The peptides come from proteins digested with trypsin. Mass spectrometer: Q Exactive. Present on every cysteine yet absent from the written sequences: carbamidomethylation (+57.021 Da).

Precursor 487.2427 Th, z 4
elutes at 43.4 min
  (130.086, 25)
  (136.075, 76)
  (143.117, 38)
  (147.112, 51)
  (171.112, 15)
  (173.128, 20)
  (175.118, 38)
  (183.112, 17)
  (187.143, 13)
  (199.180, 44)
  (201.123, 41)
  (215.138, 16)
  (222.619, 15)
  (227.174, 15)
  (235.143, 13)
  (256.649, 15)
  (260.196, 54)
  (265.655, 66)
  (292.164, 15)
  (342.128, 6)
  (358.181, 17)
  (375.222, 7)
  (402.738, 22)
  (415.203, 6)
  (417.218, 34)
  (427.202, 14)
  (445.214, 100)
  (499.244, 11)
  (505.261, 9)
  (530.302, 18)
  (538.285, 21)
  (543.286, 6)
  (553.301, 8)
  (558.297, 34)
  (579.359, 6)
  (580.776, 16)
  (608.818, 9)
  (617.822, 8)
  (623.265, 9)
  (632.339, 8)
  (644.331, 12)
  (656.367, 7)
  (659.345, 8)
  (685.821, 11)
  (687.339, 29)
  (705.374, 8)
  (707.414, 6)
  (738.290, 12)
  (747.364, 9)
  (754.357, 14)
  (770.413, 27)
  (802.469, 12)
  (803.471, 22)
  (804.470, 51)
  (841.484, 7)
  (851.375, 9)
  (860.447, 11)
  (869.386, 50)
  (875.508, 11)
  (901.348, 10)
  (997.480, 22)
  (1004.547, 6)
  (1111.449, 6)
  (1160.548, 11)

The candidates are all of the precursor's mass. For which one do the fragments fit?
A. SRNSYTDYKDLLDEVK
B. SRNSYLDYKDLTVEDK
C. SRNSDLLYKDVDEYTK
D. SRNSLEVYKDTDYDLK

The answer is SRNSLEVYKDTDYDLK, option D.

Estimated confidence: very strong
Assigned peaks:
| m/z | ion |
|---|---|
| 130.086 | y1-NH3 |
| 136.075 | imm(Y) |
| 147.112 | y1 |
| 173.128 | internal-SL-CO |
| 183.112 | internal-SL-H2O |
| 201.123 | internal-SL |
| 260.196 | y2 |
| 292.164 | internal-YK |
| 358.181 | b3 |
| 375.222 | y3 |
| 417.218 | a4 |
| 427.202 | b4-H2O |
| 445.214 | b4 |
| 499.244 | y8^2 |
| 505.261 | internal-LEVY |
| 530.302 | a5 |
| 538.285 | y4 |
| 558.297 | b5 |
| 580.776 | y9^2 |
| 659.345 | a6 |
| 685.821 | y11-H2O^2 |
| 687.339 | b6 |
| 754.357 | y6 |
| 851.375 | y7-H2O |
| 869.386 | y7 |
| 997.480 | y8 |
| 1160.548 | y9 |